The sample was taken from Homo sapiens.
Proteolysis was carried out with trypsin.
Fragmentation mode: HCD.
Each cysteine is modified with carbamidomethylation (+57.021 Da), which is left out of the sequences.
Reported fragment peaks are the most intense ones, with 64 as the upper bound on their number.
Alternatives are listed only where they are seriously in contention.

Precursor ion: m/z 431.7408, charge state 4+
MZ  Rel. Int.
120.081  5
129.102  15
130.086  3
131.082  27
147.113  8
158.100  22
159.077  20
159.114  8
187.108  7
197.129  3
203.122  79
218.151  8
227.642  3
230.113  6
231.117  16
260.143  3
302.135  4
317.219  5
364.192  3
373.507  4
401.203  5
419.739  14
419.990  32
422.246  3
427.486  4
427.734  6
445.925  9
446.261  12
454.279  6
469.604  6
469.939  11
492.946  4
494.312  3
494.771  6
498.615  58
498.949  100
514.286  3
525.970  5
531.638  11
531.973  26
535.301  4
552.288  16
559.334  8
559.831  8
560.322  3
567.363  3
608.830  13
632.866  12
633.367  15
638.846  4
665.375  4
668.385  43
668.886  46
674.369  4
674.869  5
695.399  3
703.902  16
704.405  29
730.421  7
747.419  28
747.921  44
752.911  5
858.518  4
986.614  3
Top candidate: MVSAAFMKKYIHVAK (prob. 99%)
Chemical formula: C80H130N20O18S2; Share of listed intensity explained: 68%; Backbone bonds with an ion: 14 of 14; Protein: DNA replication licensing factor MCM3 (MCM3, P25205); Residues: 562-576; Neutral mass: 1722.934 Da; Order not fixed by the main ion series: none
What each peak is: {"y1": 147.113, "y2": 218.151, "y3": 317.219, "y3^2": 159.114, "y4": 454.279, "y4^2": 227.642, "y5": 567.363, "y6": 730.421, "y7": 858.518, "y8": 986.614, "y9^2": 559.334, "y10^2": 632.866, "y10^3": 422.246, "y11^2": 668.385, "y11^3": 445.925, "y12^2": 703.902, "y12^3": 469.604, "y13^2": 747.419, "y13^3": 498.615, "y14^3": 531.638, "b2": 231.117, "y1-H2O": 129.102, "y1-NH3": 130.086, "a2": 203.122, "parent-NH3^4": 427.486, "internal SAA": 230.113, "imm. F": 120.081, "parent-NH3^4 iso1": 427.734, "y11^3 iso1": 446.261, "y13^3 iso1": 498.949, "y9^2 iso1": 559.831, "y10^2 iso1": 633.367, "y11^2 iso1": 668.886, "y13^2 iso1": 747.921}